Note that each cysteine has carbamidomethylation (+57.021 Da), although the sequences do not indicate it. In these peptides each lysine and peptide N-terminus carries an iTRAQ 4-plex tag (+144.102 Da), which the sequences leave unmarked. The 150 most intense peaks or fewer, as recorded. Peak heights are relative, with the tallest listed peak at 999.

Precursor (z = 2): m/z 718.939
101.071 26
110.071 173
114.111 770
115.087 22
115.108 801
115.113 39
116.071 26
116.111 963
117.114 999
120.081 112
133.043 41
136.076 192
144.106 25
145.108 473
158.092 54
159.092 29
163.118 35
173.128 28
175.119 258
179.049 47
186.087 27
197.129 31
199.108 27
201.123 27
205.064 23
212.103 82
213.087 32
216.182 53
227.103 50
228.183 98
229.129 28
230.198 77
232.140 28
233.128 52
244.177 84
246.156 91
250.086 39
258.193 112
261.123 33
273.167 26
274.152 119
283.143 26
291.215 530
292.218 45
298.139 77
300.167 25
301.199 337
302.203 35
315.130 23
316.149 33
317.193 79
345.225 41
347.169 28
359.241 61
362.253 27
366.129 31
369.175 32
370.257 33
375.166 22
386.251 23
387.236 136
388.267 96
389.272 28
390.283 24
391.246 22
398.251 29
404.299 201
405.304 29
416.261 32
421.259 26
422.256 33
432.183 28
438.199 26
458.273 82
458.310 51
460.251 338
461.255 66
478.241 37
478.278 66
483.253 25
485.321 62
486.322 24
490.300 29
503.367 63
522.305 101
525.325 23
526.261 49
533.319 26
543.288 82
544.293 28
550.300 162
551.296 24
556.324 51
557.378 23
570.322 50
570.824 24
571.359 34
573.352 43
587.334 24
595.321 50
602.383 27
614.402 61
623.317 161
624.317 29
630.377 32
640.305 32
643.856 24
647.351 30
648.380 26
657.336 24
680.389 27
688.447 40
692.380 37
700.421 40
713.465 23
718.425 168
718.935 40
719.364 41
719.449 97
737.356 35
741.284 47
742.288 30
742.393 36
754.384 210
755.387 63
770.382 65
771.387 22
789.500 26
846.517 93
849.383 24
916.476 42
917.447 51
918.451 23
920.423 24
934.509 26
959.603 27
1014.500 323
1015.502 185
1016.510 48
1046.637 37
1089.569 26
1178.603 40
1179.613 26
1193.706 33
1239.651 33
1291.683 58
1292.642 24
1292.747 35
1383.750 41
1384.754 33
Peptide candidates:
1. VFSLGTGQVIK	0.99
Modified residues: only the fixed ones | Monoisotopic mass: 1435.8642 Da | Matched intensity: 45% | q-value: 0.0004 | Protein match: Peptidyl-prolyl cis-trans isomerase FKBP2 (Fkbp2, P45878) | Species: Mus musculus | Neutral mass: 1435.863 Da | Termini: one end was not made by the enzyme | Residues the ladder does not order: G7-Q8
Peak assignments: imm Q at 101.071; tag reporter at 114.111; tag reporter at 115.108; tag reporter at 115.113; tag reporter at 116.111; tag reporter at 117.114; imm F at 120.081; tag ion at 145.108; a1 at 216.182; b1 at 244.177; y1 at 291.215; y1 isotope at 292.218; y6-H2O^2+ at 386.251; b2 at 391.246; y2 at 404.299; y2 isotope at 405.304; b3 at 478.278; y3 at 503.367; b4-H2O at 573.352; y4-NH3 at 614.402; b5-H2O at 630.377; b5 at 648.380; y5 at 688.447; precursor^2+ at 718.935; y6 at 789.500; y7 at 846.517; b8 at 934.509; y8 at 959.603; y9 at 1046.637; y10 at 1193.706

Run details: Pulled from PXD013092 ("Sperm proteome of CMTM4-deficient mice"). The material is from Mus musculus. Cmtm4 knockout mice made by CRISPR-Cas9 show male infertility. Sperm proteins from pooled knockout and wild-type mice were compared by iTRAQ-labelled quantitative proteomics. The sample: material: sperm; itraq mix: Cmtm4 knockout and wild type. The protease here was trypsin. Mass spectrometer used: Q Exactive.